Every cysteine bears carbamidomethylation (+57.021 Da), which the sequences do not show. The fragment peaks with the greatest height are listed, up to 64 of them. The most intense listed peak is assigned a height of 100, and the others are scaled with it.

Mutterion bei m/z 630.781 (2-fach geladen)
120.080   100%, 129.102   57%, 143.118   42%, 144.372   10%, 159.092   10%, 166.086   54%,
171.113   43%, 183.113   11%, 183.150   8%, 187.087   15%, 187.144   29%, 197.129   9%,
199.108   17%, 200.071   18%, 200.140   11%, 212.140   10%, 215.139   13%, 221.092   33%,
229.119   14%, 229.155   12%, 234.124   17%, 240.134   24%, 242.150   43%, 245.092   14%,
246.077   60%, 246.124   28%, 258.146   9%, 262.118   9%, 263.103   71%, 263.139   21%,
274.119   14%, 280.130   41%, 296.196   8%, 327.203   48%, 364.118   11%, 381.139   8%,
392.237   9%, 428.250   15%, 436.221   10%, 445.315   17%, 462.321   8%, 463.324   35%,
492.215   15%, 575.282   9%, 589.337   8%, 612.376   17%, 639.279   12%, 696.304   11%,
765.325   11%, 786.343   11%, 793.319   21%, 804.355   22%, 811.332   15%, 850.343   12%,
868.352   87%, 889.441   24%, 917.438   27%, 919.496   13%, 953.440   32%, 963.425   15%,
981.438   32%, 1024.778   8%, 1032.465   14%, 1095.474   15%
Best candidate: KSM(ox)EFGDGINF (prob. 0.99)
Modifications: oxidation on M3 | Chemical formula: C55H81N13O19S | Calculated mass: 1259.5492 Da | Matched intensity: 43% | Cleavages seen: 7 of 10 | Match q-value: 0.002 | Source protein: Mitochondrial Ribosomal Protein, Small (mrps-30, O61818) | Organism: Caenorhabditis elegans | Order not shown by the fragments: K1-E4
Assigned peaks:
120.080   100% "imm(F)", 129.102   57% "?", 143.118   42% "?", 144.372   10% "?", 159.092   10% "?", 166.086   54% "y(1)",
171.113   43% "?", 183.113   11% "?", 183.150   8% "?", 187.087   15% "?", 187.144   29% "?", 197.129   9% "?",
199.108   17% "b(2)-NH3", 200.071   18% "?", 200.140   11% "?", 212.140   10% "?", 215.139   13% "?", 221.092   33% "?",
229.119   14% "?", 229.155   12% "?", 234.124   17% "?", 240.134   24% "?", 242.150   43% "?", 245.092   14% "?",
246.077   60% "?", 246.124   28% "?", 258.146   9% "?", 262.118   9% "y(2)-H2O", 263.103   71% "y(2)-NH3", 263.139   21% "?",
274.119   14% "?", 280.130   41% "y(2)", 296.196   8% "?", 327.203   48% "?", 364.118   11% "internal SM(ox)E", 381.139   8% "?",
392.237   9% "?", 428.250   15% "?", 436.221   10% "?", 445.315   17% "?", 462.321   8% "?", 463.324   35% "?",
492.215   15% "b(4)", 575.282   9% "b(5)-CH4SO", 589.337   8% "?", 612.376   17% "?", 639.279   12% "b(5)", 696.304   11% "b(6)",
765.325   11% "?", 786.343   11% "?", 793.319   21% "b(7)-H2O", 804.355   22% "b(8)-CH4SO", 811.332   15% "b(7)", 850.343   12% "b(8)-H2O",
868.352   87% "b(8)", 889.441   24% "?", 917.438   27% "b(9)-CH4SO", 919.496   13% "?", 953.440   32% "a(9)", 963.425   15% "b(9)-H2O",
981.438   32% "b(9)", 1024.778   8% "?", 1032.465   14% "?", 1095.474   15% "b(10)"

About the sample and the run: Sampled organism(s): Caenorhabditis elegans. Conditions of this sample: strain: syp-4::ha(ie29); gfp::cosa-1(meIs8); genotype: HA-tagged SYP-4, GFP-tagged COSA-1; material: meiotic nuclei from germline; time: young adult (48 hours after L1); medium: peptone-enriched nematode growth medium with E. coli OP50; treatment: bait: anti-HA antibody (SYP-4::HA); extract: anti-HA immunoprecipitation, in-gel digestion. The sample was digested using chymotrypsin.